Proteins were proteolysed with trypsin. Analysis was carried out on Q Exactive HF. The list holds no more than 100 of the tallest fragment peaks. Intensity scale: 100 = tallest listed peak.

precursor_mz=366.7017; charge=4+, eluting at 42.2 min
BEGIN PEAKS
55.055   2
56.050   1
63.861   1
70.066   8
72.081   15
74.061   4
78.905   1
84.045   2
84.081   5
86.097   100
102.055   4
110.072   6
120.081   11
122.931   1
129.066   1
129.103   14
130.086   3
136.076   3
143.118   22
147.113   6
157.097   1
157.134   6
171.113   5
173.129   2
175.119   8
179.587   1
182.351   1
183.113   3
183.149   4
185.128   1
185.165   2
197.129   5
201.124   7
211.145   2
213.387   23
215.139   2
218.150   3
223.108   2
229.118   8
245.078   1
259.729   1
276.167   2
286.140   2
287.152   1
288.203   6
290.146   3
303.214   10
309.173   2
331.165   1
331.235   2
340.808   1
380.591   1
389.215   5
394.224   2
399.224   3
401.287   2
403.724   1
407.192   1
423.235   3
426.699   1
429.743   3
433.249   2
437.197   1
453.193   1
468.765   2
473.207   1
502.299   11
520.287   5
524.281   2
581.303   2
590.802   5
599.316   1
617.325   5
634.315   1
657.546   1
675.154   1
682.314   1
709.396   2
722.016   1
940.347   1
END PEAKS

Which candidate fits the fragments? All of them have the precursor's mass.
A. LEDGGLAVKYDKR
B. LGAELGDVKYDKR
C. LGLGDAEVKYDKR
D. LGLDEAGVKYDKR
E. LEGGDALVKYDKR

The answer is D.

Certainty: near certain, 99%
Assignments:
- y1, 175.119
- y2, 303.214
- y4, 581.303
- y5, 709.396
- y7 2+, 433.249
- y8 2+, 468.765
- y10 2+, 590.802
- b2, 171.113
- b4, 399.224
- y9-H2O 2+, 524.281
- a2, 143.118
- int AG, 129.066
- int GV-CO, 129.103
- int GV, 157.097
- int LD-CO, 201.124
- int LD, 229.118
- int DE, 245.078
- int GLD, 286.140
- int KYD, 407.192
- V immonium, 72.081
- E-H2O immonium, 84.045
- K-NH3 immonium, 84.081
- L/I immonium, 86.097
- E immonium, 102.055
- Y immonium, 136.076